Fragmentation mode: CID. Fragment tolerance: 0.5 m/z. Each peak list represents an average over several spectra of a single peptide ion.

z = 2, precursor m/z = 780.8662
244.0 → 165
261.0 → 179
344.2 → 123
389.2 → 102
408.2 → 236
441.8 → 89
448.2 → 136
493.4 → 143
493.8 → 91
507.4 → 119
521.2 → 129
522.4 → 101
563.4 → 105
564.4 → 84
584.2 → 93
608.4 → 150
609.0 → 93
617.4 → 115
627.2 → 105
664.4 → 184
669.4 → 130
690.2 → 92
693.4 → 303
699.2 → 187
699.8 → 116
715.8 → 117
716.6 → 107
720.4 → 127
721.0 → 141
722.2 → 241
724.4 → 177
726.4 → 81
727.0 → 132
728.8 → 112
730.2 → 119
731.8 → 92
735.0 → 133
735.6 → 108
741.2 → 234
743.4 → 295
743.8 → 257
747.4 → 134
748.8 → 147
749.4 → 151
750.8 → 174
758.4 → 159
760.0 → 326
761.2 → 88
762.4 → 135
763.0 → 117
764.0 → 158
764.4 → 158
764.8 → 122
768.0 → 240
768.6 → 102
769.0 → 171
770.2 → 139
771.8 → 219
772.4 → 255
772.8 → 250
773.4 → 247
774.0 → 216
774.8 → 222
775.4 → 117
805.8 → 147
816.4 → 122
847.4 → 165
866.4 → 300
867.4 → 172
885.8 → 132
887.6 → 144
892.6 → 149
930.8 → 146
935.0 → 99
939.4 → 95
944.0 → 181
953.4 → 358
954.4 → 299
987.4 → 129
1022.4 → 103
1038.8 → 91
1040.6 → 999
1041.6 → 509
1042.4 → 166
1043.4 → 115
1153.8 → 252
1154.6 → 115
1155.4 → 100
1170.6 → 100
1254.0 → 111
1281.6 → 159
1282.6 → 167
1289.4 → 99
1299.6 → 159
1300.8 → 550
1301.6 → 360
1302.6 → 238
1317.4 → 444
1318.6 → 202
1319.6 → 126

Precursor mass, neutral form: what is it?
1559.718 Da; that is (m/z − 1.00728) times 2.

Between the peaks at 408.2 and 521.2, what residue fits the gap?
The step is 113.0; leucine or isoleucine (L/I) has residue mass 113.1 and matches it.

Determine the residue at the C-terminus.
Lysine, K.

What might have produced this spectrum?
#1 LM[+15.9949]FISSSDTDGFPK (confidence 0.99)

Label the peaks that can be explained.
y2 244.0, b2 261.0, b3 408.2, y4 448.2, b4 521.2, y5 563.4, b5 608.4, y6 664.4, b7-H2O 764.4, p-H2O^2 771.8, y8 866.4, y8 isotope 867.4, y9 953.4, y10 1040.6, y10 isotope 1041.6, b11 1170.6, b12-H2O 1299.6, y12 1300.8, b12 1317.4, b12 isotope 1318.6

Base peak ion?
Identity of m/z 1040.6: y10 - the last 10 residues (SSSDTDGFPK), charge 1+.

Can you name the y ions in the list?
y2, y4, y5, y6, y8, y9, y10 and y12.

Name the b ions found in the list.
b2, b3, b4, b5, b11 and b12.